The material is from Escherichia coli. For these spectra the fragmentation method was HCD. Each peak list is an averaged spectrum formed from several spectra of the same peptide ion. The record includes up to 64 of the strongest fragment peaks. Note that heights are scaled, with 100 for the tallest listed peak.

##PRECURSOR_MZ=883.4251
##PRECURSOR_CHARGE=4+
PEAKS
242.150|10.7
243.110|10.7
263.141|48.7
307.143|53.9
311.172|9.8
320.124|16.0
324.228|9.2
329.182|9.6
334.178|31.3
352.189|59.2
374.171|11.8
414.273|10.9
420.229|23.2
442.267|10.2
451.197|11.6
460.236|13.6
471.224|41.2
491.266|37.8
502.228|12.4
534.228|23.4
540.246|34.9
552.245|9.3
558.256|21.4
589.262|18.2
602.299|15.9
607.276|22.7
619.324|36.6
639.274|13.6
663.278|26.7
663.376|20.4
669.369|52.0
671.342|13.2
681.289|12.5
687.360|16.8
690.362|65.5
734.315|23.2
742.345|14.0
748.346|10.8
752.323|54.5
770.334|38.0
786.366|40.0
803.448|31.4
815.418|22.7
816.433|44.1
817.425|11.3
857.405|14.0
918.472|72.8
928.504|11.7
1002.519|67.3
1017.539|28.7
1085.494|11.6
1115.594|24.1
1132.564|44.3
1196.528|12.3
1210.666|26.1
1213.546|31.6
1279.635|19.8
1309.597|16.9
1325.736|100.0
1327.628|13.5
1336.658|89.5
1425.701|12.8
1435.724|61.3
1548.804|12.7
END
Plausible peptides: {"FATEASYPPFESIDANNQIVGFDVDLAQALC(cam)K": 0.99}
Mods: carbamidomethylation on C31
Elemental formula: C158H236N38O52S
Explained intensity: 49%
Bond coverage: 15 of 31
Protein: Putative ABC transporter arginine-binding protein 2 (artI, P30859)
Ion assignments: 1336.658 y12; 918.472 y8; 690.362 y6; 1435.724 y13; 752.323 b7-H2O; 307.143 y2; 1132.564 y10; 471.224 internal-PPFE; 770.334 b7; 491.266 y4; 619.324 y5; 803.448 y7; 1017.539 y9; 420.229 y3; 607.276 b6; 558.256 internal-PPFES; 1279.635 y11; 589.262 b6-H2O; 320.124 internal-GFD; 602.299 y5-NH3; 742.345 a7; 671.342 internal-PPFESI; 1548.804 y14; 502.228 b5-H2O; 374.171 internal-PFE; 242.150 internal-QI; 243.110 internal-NQ